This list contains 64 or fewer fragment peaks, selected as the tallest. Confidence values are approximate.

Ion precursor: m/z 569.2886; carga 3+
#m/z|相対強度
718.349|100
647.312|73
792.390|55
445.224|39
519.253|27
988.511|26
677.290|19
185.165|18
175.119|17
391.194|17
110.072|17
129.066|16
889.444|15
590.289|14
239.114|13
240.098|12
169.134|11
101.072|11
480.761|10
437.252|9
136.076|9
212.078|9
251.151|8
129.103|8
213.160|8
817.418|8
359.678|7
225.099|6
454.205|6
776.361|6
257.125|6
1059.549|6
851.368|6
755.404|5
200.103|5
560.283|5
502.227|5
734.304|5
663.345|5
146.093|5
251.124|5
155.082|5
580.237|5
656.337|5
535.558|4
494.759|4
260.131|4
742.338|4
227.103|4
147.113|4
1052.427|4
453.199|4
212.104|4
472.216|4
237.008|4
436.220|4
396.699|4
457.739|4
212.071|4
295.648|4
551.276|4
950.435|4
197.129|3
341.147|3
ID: LVSHPEEPVAGAQTDR
Probability correct: 0.99
Protein: Regulator of telomere elongation helicase 1 (RTEL1, Q9NZ71); Species: Homo sapiens; Observed mass: 1704.844 Da; Order not fixed by the main ion series: L1-V2, S3-H4, P5-E6, T14-D15
Ions assigned: Q immonium = 101.072; H immonium = 110.072; int AG = 129.066; int PV-CO = 169.134; y1 = 175.119; a2 = 185.165; int PV = 197.129; int AQ = 200.103; b2 = 213.160; int SH = 225.099; int PE = 227.103; y4-H2O++ = 251.124; int GAQ = 257.125; y4++ = 260.131; y5++ = 295.648; y7++ = 359.678; y3 = 391.194; b7++ = 396.699; b8-H2O++ = 436.220; b4 = 437.252; b8++ = 445.224; int PEEP = 453.199; y9++ = 457.739; b9++ = 494.759; y4-NH3 = 502.227; y4 = 519.253; y5 = 590.289; y6 = 647.312; b6 = 663.345; y7 = 718.349; b7 = 792.390; y8 = 817.418; b8 = 889.444; b9 = 988.511; b10 = 1059.549

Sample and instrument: The sample analysed here came from Homo sapiens. Experimental condition: strain: U2OS; material: cells; method: Q Exactive HF; fraction: F1. The protease here was trypsin. Fragmentation was carried out by HCD.